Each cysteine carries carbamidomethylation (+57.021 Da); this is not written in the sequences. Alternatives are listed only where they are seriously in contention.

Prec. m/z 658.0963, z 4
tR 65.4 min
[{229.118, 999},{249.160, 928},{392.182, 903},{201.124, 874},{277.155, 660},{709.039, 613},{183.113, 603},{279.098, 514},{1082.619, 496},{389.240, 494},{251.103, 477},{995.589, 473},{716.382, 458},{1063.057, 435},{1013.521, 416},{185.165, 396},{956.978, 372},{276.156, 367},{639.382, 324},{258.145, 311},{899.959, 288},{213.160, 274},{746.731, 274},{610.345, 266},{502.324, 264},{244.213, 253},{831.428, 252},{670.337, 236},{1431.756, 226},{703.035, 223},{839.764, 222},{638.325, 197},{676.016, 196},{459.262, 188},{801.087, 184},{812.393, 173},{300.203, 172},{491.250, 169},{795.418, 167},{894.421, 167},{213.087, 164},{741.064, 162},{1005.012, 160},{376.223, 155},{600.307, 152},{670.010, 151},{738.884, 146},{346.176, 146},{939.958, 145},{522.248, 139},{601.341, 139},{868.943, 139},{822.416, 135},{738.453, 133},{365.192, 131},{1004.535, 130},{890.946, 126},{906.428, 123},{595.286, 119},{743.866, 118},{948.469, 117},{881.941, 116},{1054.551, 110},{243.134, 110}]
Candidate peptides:
- LDYIVLNHTEPDHSGSLVHILEK (99%)
PTMs: none
Formula: C118H185N31O37
Calculated monoisotopic mass: 2628.3548 Da
Error: +0.5 ppm
Share of listed intensity explained: 78%
Backbone bonds with an ion: 16 of 22
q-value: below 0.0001
Protein: Type A flavoprotein, putative (EHI_096710, B1N2F9)
Position in protein: 74-96
Species: Entamoeba histolytica
Measured neutral mass: 2628.356 Da
Order not shown by the fragments: L1-D2, T9-E10, P11-D12, G15-L17, E22-K23
Peak assignments: 185.165 is int. IV-CO, 201.124 is a2+, 213.087 is int. PD, 213.160 is int. IV, 229.118 is b2+, 243.134 is int. LE, 249.160 is int. YI-CO, 251.103 is int. DY-CO, 258.145 is y2-H2O+, 276.156 is y2+, 277.155 is int. YI, 279.098 is int. DY, 365.192 is int. LNH, 376.223 is int. YIV, 389.240 is y3+, 392.182 is b3+, 491.250 is int. DYIV, 502.324 is y4+, 600.307 is y16+++, 601.341 is y11-H2O++, 610.345 is y11++, 638.325 is y17+++, 639.382 is y5+, 676.016 is y18+++, 709.039 is y19+++, 716.382 is y13++, 738.453 is y6+, 746.731 is y20+++, 801.087 is y21+++, 822.416 is y15-H2O++, 831.428 is y15++, 890.946 is y16-H2O++, 899.959 is y16++, 948.469 is y17-NH3++, 956.978 is y17++, 995.589 is y9+, 1005.012 is y18-NH3++, 1013.521 is y18++, 1054.551 is y19-NH3++, 1063.057 is y19++, 1082.619 is y10+, 1431.756 is y13+

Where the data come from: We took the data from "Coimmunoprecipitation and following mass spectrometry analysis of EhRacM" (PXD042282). The sample is from Entamoeba histolytica HM-1:IMSS. The protease used was trypsin. Measured on Orbitrap Fusion Lumos.